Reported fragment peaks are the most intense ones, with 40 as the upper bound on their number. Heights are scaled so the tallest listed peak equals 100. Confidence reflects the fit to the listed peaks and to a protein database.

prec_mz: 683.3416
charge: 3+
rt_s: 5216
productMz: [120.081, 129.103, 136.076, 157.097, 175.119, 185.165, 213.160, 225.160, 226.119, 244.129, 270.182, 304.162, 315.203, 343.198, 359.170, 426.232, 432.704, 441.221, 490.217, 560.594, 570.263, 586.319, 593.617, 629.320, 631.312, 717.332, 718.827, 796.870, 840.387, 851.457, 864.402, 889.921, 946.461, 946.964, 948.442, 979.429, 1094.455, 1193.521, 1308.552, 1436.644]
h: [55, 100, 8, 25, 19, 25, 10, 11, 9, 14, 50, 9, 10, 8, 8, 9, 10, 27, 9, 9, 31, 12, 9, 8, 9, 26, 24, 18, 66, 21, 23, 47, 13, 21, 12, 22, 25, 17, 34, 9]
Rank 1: GVIVSGVKDVDDFFEHER (confidence 99%)
Modified residues: none
Molecular formula: C91H138N24O30
Precursor mass error: +0.9 ppm
Share of listed intensity explained: 87%
Source protein: Sorting nexin-6 (SNX6, Q9UNH7)
Neutral mass: 2047.003 Da
Order taken from the database: G1-V2, G6-V7
Fragment ions: [(175.119, "y1"), (304.162, "y2"), (441.221, "y3"), (570.263, "y4"), (717.332, "y5"), (359.170, "y5^2"), (864.402, "y6"), (432.704, "y6^2"), (979.429, "y7"), (490.217, "y7^2"), (1094.455, "y8"), (1193.521, "y9"), (1308.552, "y10"), (1436.644, "y11"), (718.827, "y11^2"), (796.870, "y13^2"), (840.387, "y14^2"), (889.921, "y15^2"), (593.617, "y15^3"), (946.461, "y16^2"), (631.312, "y16^3"), (157.097, "b2"), (270.182, "b3"), (129.103, "a2"), (185.165, "internal VI-CO"), (213.160, "internal VI"), (244.129, "internal KD"), (343.198, "internal VKD"), (120.081, "imm F"), (946.964, "y16^2 iso1")]

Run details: The sample comes from Homo sapiens. The peptide ions were fragmented by HCD.